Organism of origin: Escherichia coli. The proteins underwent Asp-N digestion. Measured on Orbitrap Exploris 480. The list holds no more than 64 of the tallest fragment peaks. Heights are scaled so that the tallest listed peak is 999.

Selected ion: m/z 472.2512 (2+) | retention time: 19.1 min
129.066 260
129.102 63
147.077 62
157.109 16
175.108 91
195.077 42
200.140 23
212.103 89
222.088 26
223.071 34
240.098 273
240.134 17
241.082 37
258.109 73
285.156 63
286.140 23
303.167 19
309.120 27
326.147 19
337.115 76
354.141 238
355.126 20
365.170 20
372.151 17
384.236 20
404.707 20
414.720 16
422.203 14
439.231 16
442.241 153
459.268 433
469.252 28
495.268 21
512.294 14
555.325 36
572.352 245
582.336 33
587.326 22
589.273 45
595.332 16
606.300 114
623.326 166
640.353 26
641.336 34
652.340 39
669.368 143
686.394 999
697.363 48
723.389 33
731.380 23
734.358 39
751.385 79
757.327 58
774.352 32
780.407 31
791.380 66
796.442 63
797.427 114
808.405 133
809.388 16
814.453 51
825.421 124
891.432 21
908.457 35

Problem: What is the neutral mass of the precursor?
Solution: The neutral mass is 942.488 Da, from (m/z − 1.00728) × 2.

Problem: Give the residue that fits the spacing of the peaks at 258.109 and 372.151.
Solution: Between the peaks lies a gap of 114.042, matching asparagine (N), for which the residue mass is 114.043.

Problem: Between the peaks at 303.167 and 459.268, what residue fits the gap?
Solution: Measured gap 156.101 versus residue mass 156.101: a match to arginine (R).

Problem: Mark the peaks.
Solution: 175.11 = y2, 240.10 = b2-H2O, 241.08 = b2-NH3, 258.11 = b2, 285.16 = y3-H2O, 286.14 = y3-NH3, 303.17 = y3, 354.14 = b3-H2O, 355.13 = b3-NH3, 372.15 = b3, 384.24 = NLR internal, 404.71 = b7-H2O²⁺, 442.24 = y4-NH3, 459.27 = y4, 512.29 = QNLR internal, 555.33 = y5-NH3, 572.35 = y5, 623.33 = b5-H2O, 641.34 = b5, 669.37 = y6-NH3, 686.39 = y6, 751.39 = b6-H2O, 797.43 = y7-NH3, 808.41 = b7-H2O, 809.39 = b7-NH3, 814.45 = y7

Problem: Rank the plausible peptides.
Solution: EQNLRQGV
Chance of being right: 99%

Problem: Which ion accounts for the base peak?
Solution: What appears at m/z 686.394 is y6, namely the last 6 residues (NLRQGV), charge 1+.